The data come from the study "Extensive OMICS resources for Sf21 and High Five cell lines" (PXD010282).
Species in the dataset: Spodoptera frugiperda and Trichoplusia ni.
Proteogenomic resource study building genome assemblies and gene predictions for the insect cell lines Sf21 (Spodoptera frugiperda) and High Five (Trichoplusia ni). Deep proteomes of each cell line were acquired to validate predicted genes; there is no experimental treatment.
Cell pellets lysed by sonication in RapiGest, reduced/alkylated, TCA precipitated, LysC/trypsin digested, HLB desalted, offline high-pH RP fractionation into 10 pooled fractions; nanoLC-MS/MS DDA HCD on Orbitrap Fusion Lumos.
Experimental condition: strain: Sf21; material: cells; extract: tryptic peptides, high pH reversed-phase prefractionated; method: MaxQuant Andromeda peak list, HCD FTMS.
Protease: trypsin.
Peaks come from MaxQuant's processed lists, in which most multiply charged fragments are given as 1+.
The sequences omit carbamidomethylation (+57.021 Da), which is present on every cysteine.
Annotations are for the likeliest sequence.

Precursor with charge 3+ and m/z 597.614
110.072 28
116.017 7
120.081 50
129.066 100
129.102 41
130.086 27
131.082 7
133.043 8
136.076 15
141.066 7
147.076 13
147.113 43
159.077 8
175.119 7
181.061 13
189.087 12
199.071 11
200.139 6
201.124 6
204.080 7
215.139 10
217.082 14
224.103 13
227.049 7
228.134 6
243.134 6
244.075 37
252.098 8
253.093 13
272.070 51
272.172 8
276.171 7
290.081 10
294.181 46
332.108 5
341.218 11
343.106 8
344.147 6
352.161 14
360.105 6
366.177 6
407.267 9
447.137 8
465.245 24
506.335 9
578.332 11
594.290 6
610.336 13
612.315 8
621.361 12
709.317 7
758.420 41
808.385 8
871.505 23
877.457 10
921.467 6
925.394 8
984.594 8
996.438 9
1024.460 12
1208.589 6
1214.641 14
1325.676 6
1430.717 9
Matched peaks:
ion	m/z
imm. H	110.072
imm. F	120.081
y1-H2O	129.102
y1-NH3	130.086
internal-AS-CO	131.082
imm. C(cam)	133.043
internal-AS-H2O	141.066
y1	147.113
internal-AS	159.077
internal-SE-CO	189.087
internal-SE-H2O	199.071
internal-SE	217.082
internal-HD	253.093
b2-H2O	272.070
y2-H2O	276.171
b2	290.081
y2	294.181
internal-SED	332.108
b3-H2O	343.106
internal-DDL	344.147
internal-HDV	352.161
internal-EDD	360.105
internal-LHD	366.177
y3	407.267
internal-SEDD	447.137
internal-LHDV	465.245
y4	506.335
y5	621.361
y6	758.420
y7	871.505
y8	984.594
y10	1214.641
y11-H2O	1325.676
y12	1430.717
Sequence: ECASEDDLLHDVIFK
Assignment confidence: 99%
Modified residues: only the fixed ones; Calculated monoisotopic mass: 1789.8193 Da; Matched intensity: 61%; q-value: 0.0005; Precursor neutral mass: 1789.820 Da; Order not shown by the fragments: E1-C2, S4-E5